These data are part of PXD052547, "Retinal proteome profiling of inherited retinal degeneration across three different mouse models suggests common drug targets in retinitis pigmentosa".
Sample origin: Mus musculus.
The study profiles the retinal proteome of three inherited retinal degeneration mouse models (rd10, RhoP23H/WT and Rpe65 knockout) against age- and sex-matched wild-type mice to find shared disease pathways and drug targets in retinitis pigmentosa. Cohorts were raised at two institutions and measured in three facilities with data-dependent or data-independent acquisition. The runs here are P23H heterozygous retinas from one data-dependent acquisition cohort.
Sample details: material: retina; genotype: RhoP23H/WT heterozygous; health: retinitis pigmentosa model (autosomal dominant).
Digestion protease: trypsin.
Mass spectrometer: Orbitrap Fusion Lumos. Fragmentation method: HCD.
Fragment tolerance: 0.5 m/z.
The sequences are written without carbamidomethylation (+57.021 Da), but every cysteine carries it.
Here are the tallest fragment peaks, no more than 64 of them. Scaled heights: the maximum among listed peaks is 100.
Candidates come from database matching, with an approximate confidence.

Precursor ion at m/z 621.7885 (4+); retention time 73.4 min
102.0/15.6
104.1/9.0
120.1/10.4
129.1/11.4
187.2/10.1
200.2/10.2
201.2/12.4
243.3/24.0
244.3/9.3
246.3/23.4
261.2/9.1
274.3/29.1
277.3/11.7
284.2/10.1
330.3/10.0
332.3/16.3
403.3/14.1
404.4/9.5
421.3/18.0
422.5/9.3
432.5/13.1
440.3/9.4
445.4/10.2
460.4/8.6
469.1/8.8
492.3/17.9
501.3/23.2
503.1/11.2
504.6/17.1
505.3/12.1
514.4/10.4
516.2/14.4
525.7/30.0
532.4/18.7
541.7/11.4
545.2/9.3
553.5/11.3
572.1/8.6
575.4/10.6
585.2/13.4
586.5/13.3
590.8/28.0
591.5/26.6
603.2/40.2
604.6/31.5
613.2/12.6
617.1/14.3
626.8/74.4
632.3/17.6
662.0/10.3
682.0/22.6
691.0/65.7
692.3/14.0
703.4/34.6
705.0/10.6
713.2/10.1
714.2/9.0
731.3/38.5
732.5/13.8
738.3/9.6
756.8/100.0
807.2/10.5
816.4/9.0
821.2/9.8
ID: SWEEAQLEMEAMLEDTGLHHK (0.99)
PTMs: none; Formula: C106H162N28O37S2; Intensity explained: 46%; Bond coverage: 13 of 20; Organism: Mus musculus; Measured neutral mass: 2483.125 Da
Interpreted peaks: imm(M) = 104.1, a2 = 246.3, b2 = 274.3, y2 = 284.2, b3 = 403.3, y3 = 421.3, b4 = 532.4, y5 = 591.5, b5 = 603.2, y11^2 = 626.8, y12^2 = 691.0, y6 = 692.3, a6 = 703.4, b6 = 731.3, b6 M+1 = 732.5, y13^2 = 756.8, y14^2 = 821.2